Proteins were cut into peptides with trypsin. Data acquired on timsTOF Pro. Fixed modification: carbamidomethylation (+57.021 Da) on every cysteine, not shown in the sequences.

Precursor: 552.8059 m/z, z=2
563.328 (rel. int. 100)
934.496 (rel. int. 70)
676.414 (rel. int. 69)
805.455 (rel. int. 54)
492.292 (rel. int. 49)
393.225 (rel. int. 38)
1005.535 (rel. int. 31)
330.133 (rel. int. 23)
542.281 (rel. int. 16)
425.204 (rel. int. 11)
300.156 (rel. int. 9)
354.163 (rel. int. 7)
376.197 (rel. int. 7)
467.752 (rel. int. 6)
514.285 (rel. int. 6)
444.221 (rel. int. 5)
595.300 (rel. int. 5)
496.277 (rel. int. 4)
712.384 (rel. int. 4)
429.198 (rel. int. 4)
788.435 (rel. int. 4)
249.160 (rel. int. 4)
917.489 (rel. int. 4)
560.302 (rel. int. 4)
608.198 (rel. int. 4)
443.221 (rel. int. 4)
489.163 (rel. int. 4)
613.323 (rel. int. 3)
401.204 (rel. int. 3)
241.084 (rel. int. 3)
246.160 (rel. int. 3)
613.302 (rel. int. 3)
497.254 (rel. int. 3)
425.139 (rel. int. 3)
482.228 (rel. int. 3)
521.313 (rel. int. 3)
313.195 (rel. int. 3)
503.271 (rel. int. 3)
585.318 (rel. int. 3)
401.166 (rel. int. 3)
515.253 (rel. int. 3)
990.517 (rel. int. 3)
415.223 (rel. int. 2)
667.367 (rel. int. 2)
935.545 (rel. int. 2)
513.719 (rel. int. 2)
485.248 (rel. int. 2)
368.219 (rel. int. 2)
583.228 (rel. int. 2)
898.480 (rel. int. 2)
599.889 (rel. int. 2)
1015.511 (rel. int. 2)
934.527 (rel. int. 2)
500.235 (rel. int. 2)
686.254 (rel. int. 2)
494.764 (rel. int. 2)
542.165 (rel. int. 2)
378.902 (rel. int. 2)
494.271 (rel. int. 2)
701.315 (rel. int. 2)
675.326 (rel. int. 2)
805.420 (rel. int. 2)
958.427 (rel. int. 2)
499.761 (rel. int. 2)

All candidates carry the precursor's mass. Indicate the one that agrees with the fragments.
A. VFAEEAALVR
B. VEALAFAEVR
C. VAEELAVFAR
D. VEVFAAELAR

Selected: C, VAEELAVFAR. Matching b and y ions: 2 for A, 4 for B, 14 for C and 3 for D.

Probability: 0.99
Interpreted peaks:
b3: 300.156
y3-NH3: 376.197
y3: 393.225
a4: 401.204
b4: 429.198
y8++: 467.752
y4: 492.292
y9-H2O++: 494.271
y9-NH3++: 494.764
y9++: 503.271
a5: 514.285
b5: 542.281
y5: 563.328
b6: 613.323
y6: 676.414
b7: 712.384
y7-NH3: 788.435
y7: 805.455
y8: 934.496
y9: 1005.535